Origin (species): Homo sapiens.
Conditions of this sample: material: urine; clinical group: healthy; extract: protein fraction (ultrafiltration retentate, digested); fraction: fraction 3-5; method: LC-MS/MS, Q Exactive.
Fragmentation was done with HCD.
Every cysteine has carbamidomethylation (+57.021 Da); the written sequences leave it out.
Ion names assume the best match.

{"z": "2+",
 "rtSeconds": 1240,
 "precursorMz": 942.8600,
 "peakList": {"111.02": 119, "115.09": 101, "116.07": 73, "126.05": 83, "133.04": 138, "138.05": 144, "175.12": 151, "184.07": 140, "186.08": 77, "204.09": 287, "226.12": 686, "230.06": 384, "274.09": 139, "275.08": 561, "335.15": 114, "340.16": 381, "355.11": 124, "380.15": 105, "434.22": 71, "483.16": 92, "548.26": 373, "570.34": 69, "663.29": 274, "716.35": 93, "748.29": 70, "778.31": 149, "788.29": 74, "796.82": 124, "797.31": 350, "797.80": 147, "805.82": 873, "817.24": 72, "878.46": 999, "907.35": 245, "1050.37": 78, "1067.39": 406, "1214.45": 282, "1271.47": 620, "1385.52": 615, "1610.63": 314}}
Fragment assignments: [(133.04, "a1+"), (175.12, "y1+"), (226.12, "int. PQ"), (275.08, "b2+"), (335.15, "y2+"), (340.16, "int. NPQ"), (355.11, "b3-NH3+"), (434.22, "y3+"), (483.16, "b4-NH3+"), (548.26, "y4+"), (663.29, "y5+"), (748.29, "y12-H2O++"), (778.31, "y6+"), (796.82, "y13-H2O++"), (797.31, "y13-NH3++"), (805.82, "y13++"), (907.35, "y7+"), (1050.37, "y8-NH3+"), (1067.39, "y8+"), (1214.45, "y9+"), (1271.47, "y10+"), (1385.52, "y11+"), (1610.63, "y13+")]
Suggested sequence: CNPQNGFCEDDNVCR
Estimated confidence: very strong, 99%
Precursor error: +3.7 ppm | Bonds covered: 12 of 14 | Source protein: Protein delta homolog 1 (DLK1, P80370) | Protein's organism: Homo sapiens | Neutral mass: 1883.705 Da | Order taken from the database: C1-N2, P3-Q4